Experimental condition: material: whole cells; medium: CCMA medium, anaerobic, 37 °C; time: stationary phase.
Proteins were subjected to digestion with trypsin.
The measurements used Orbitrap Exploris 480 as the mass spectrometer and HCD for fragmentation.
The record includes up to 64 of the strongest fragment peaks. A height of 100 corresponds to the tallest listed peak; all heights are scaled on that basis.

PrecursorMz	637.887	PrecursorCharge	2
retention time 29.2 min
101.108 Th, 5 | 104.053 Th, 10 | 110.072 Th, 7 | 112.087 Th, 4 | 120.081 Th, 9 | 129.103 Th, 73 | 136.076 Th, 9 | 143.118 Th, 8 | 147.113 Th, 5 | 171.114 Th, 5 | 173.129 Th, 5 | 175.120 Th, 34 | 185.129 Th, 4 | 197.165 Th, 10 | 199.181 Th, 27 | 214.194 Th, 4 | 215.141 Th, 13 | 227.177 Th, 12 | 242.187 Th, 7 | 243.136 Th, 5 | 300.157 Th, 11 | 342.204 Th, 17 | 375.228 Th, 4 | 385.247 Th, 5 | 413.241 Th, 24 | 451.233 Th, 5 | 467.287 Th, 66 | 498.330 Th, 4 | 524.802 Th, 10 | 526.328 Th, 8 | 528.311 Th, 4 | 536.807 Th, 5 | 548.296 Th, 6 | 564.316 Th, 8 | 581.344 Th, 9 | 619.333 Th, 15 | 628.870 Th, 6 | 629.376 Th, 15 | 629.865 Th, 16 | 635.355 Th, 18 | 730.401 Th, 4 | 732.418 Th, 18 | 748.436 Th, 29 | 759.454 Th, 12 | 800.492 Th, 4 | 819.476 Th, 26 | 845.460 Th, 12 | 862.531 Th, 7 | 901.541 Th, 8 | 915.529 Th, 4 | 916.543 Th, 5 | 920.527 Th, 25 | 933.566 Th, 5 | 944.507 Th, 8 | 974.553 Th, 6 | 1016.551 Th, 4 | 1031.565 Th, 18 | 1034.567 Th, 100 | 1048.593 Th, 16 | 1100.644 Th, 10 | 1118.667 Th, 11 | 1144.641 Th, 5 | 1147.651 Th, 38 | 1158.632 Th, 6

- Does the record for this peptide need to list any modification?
  None to report.

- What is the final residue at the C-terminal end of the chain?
  R (arginine).

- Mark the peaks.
  175.120 (y1 +R), 375.228 (y6^2+), 862.531 (y7 +I), 933.566 (y8 +A), 467.287 (y8^2+), 1048.593 (y9 +D), 524.802 (y9^2+), 581.344 (y10^2+ +I), 227.177 (b2 +II), 342.204 (b3 +D), 413.241 (b4 +A), 526.328 (b5 +I), 1100.644 (b10), 548.296 (y4-NH3), 619.333 (y5-NH3), 732.418 (y6-NH3), 916.543 (y8-NH3), 1031.565 (y9-NH3), 1144.641 (y10-NH3), 199.181 (a2), 385.247 (a4), 498.330 (a5), 629.376 (parent-NH3^2+), 300.157 (IDA internal), 112.087 (R-NH3 immonium), 136.076 (Y immonium)

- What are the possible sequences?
    IIDAILAAYRR [0.99]
Probable co-eluting peptide: KINTALALFER [z=2] - 242.187 (b2), 451.233 (y3), 564.316 (y4), 635.355 (y5), 748.436 (y6), 819.476 (y7), 920.527 (y8), 1034.567 (y9), 1147.651 (y10)